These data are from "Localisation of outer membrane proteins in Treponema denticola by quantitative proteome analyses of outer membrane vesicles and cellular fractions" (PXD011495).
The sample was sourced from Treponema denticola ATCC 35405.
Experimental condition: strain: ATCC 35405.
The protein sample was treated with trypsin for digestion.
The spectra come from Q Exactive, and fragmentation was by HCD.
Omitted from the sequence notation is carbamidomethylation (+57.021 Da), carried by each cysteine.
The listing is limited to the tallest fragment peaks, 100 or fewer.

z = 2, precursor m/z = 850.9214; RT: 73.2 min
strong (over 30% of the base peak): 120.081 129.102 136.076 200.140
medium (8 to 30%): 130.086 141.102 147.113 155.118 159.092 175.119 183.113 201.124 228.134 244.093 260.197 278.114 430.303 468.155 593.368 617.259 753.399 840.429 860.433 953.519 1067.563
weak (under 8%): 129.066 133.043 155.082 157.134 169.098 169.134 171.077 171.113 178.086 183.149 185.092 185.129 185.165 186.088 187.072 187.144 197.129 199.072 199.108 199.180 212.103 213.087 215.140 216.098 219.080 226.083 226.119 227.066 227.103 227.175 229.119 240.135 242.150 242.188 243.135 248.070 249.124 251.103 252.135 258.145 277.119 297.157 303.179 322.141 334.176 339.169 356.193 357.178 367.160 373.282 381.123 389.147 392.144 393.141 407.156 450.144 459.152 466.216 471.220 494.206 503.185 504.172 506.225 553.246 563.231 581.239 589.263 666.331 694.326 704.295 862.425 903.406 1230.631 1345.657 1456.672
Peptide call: NIQDYNISCYGILK (0.99)
Precursor mass error: +2.5 ppm; Matched intensity: 62%; Cleavages seen: 12 of 13; Species: Treponema denticola; Neutral mass: 1699.828 Da; Order not shown by the fragments: N1-I2
Fragment matches: {"129.102": "y1-H2O", "130.086": "y1-NH3", "133.043": "imm. C(cam)", "136.076": "imm. Y", "147.113": "y1", "171.113": "int(GI)", "183.113": "int(IS-H2O)", "199.180": "int(IL-CO)", "200.140": "a2", "201.124": "int(IS)", "216.098": "int(QD-CO)", "227.175": "int(IL)", "228.134": "b2", "242.150": "int(IQ)", "242.188": "y2-H2O", "244.093": "int(QD)", "248.070": "int(SC)", "260.197": "y2", "278.114": "int(YN)", "334.176": "int(YGI)", "339.169": "b3-NH3", "356.193": "b3", "357.178": "int(IQD)", "373.282": "y3", "381.123": "int(CYG)", "393.141": "int(DYN)", "407.156": "int(QDY)", "430.303": "y4", "468.155": "int(SCYG)", "471.220": "b4", "494.206": "int(CYGI)", "506.225": "int(DYNI)", "593.368": "y5", "617.259": "b5-NH3", "753.399": "y6", "840.429": "y7", "953.519": "y8", "1067.563": "y9", "1230.631": "y10", "1345.657": "y11", "1456.672": "y12-NH3"}